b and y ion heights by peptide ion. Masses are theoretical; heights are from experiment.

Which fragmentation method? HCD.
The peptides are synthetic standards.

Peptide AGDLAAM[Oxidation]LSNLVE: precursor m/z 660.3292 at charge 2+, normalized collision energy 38
129.066[88] b2
148.060[1000] y1
244.093[588] b3
247.129[619] y2
357.177[168] b4
360.213[13] y3
428.214[208] b5
499.251[253] b6
646.286[479] b7
759.371[286] b8
846.403[119] b9
960.445[206] b10
1073.530[189] b11

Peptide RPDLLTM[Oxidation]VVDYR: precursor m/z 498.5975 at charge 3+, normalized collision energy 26
175.119[42] y1
276.642[75] y4^2
298.182[25] b5^2
326.177[25] y5^2
338.182[1000] y2
348.706[122] b6^2
369.188[110] b3
399.694[168] y6^2
422.223[160] b7^2
450.218[117] y7^2
453.209[513] y3
471.758[83] b8^2
482.272[391] b4
552.278[916] y4
595.356[587] b5
651.346[835] y5
696.404[297] b6
798.381[293] y6
843.439[499] b7
899.429[104] y7
942.508[163] b8

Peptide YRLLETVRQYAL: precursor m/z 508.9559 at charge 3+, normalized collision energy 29
132.102[325] y1
203.139[69] y2
273.674[4] b4^2
320.172[11] b2
338.195[27] b5^2
366.202[4] y3
388.719[8] b6^2
433.256[25] b3
438.253[3] b7^2
516.303[77] b8^2
546.340[34] b4
580.333[477] b9^2
650.362[39] y5
661.864[772] b10^2
675.382[68] b5
697.383[1000] b11^2
749.430[23] y6
776.430[18] b6
850.478[16] y7
875.499[4] b7

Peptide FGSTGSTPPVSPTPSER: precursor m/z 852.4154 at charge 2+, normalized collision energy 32
175.119[47] y1
205.097[65] b2
292.129[31] b3
304.162[6] y2
391.194[7] y3
393.177[18] b4
450.198[24] b5
485.254[44] y9^2
488.246[108] y4
533.780[568] y10^2
537.230[11] b6
589.294[17] y5
638.278[23] b7
686.347[220] y6
773.379[260] y7
872.447[40] y8
931.452[12] b10
969.500[206] y9
1018.484[6] b11
1066.553[1000] y10
1167.600[97] y11
1216.584[2] b13
1254.632[54] y12
1311.654[66] y13
1313.637[13] b14
1412.702[13] y14
1499.734[6] y15